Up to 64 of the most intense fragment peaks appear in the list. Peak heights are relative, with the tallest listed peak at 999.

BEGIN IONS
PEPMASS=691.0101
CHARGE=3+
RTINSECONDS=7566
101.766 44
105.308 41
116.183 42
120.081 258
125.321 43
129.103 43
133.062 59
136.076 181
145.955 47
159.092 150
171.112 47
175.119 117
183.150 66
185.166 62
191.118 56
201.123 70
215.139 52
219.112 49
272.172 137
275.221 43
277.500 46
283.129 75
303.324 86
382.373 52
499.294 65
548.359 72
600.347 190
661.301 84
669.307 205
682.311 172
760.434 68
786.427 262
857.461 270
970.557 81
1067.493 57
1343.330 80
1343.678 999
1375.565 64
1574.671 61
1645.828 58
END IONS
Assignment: FASTDSEYSLLAWTNIPR
Conf.: fair, 65%
Other possibilities: FASTDSEYSLLAWTNLPR - speculative, 25%
Observed mass: 2070.008 Da
Peak assignments, taking the likeliest candidate: 120.081 F immonium, 136.076 Y immonium, 159.092 W immonium, 175.119 y(1), 191.118 a(2), 219.112 b(2), 272.172 y(2), 499.294 y(4), 600.347 y(5), 786.427 y(6), 857.461 y(7), 970.557 y(8)

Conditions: Enzyme used for proteolysis: trypsin. MS2 fragmentation method: HCD.